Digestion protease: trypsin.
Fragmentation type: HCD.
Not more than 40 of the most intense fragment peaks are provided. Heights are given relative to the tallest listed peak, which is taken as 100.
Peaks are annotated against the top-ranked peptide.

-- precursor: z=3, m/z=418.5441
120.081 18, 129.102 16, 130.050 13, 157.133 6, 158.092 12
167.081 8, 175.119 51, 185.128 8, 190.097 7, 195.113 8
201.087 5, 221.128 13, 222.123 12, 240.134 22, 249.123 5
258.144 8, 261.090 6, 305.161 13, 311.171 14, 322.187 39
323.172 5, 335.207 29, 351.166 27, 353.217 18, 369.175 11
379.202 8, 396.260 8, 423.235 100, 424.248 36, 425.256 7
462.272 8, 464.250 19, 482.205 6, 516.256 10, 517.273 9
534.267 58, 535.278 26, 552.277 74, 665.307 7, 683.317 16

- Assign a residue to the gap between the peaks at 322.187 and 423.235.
  The separation is 101.048, consistent with threonine (T) at residue mass 101.048.

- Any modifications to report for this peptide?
  Modifications to report: none.

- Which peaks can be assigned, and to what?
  {"120.081": "imm(F)", "157.133": "internal-LA-CO", "158.092": "y1-NH3", "175.119": "y1", "185.128": "internal-LA", "201.087": "internal-AE", "221.128": "internal-TF-CO", "240.134": "b2-H2O", "249.123": "internal-TF", "258.144": "b2", "261.090": "internal-EM", "305.161": "y2-NH3", "322.187": "y2", "353.217": "b3-H2O", "423.235": "y3", "534.267": "y4-H2O", "552.277": "y4", "665.307": "y5-H2O", "683.317": "y5"}

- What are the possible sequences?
  1. EKLAEMETFR 99%

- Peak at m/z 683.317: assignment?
  What appears at m/z 683.317 is y5, namely the last 5 residues (METFR), charge 1+.

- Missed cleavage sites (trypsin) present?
  1 left uncut: after K2.

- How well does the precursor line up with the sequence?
  We calculate m/z 418.5447, so the error is -1.4 ppm.

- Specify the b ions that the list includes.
  b2.